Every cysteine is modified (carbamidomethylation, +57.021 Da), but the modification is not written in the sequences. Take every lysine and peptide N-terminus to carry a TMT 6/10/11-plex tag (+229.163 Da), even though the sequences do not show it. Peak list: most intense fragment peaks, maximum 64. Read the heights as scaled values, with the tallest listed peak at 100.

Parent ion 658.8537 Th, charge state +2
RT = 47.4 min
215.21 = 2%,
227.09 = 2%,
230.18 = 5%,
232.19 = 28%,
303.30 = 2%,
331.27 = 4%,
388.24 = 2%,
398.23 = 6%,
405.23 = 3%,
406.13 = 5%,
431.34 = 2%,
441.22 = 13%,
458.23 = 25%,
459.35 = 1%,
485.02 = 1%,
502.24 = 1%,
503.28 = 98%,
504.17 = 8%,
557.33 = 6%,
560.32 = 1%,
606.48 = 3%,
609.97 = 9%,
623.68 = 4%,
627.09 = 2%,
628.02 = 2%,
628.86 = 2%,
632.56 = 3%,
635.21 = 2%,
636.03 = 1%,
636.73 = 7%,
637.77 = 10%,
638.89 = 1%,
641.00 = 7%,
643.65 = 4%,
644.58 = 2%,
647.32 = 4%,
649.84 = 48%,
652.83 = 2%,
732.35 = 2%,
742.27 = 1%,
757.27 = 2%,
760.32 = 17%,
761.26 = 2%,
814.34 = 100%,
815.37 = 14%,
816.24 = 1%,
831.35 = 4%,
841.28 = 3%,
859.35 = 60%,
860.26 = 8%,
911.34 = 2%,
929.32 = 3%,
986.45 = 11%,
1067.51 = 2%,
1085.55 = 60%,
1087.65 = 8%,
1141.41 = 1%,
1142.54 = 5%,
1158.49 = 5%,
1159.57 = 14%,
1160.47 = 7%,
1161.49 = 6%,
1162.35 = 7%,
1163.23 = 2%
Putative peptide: TGN(deam)GSLVPEGR
P(correct): 0.98
Modified residues: deamidation on N3
Share of listed intensity explained: 77%
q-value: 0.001
Organism: Mus musculus
Observed mass: 1315.693 Da
Order taken from the database: P8-E9
Identified fragments:
- y8, 814.34
- b3, 503.28
- b7, 859.35
- b9, 1085.55
- precursor-H2O^2, 649.84
- y2, 232.19
- y4, 458.23
- b6, 760.32
- y8 M+1, 815.37
- y4-NH3, 441.22
- y10, 986.45
- b3 M+1, 504.17
- b7 M+1, 860.26
- y5, 557.33
- b10, 1142.54
- b1, 331.27
- b5, 647.32
- y9, 929.32
- a6, 732.35
- b6 M+1, 761.26
- b2, 388.24
- b4, 560.32
- y4 M+1, 459.35

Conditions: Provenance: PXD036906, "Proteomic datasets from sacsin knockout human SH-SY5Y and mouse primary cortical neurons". The biological source of the sample is Mus musculus. Proteins were cut into peptides with trypsin. Fragmentation used: CID. The fragment scans are low resolution (about ±0.5 m/z).